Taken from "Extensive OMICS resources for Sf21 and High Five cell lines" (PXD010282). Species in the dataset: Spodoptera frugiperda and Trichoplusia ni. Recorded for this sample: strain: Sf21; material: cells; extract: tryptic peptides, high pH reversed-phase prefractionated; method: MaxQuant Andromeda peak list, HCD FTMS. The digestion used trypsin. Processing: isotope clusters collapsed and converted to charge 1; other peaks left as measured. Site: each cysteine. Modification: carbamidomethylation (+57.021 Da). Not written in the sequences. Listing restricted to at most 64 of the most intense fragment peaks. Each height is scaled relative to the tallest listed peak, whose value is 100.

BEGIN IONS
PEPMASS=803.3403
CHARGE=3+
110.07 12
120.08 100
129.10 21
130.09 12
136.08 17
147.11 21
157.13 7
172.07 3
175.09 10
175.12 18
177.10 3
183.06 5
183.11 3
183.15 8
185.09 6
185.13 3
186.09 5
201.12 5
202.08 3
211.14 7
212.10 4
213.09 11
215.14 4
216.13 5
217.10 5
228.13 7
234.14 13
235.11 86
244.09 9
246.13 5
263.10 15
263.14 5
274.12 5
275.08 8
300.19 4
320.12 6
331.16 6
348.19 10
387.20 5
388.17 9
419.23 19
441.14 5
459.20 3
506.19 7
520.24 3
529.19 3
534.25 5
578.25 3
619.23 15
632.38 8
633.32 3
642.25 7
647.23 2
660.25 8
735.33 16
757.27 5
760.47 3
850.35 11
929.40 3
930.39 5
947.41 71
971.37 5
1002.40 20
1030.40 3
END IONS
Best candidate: DFGDAINCILNGFPDNSDANSK plus an aluminium ion in place of three protons (+23.958 Da), site not determined
Posterior probability: 0.90
Marked peaks: 120.08 -> imm F | 235.11 -> a2+ | 947.41 -> y9+ | 129.10 -> y1-H2O+ | 147.11 -> y1+ | 419.23 -> y4+ | 735.33 -> y7+ | 263.10 -> b2+ | 234.14 -> y2+ | 130.09 -> y1-NH3+ | 850.35 -> y8+ | 213.09 -> int(PD) | 348.19 -> y3+ | 388.17 -> int(INC) | 275.08 -> int(NC) | 228.13 -> int(IN) | 157.13 -> int(AI-CO) | 320.12 -> b3+ | 185.09 -> int(PD-CO) | 331.16 -> y3-NH3+ | 534.25 -> y5+ | 216.13 -> y2-H2O+ | 757.27 -> b7+ | 186.09 -> int(AN) | 246.13 -> int(CI-CO) | 930.39 -> y9-NH3+ | 274.12 -> int(CI) | 172.07 -> int(NG) | 185.13 -> int(AI) | 202.08 -> int(NS) | 529.19 -> int(PDNSD) | 459.20 -> int(AINC) | 929.40 -> y9-H2O+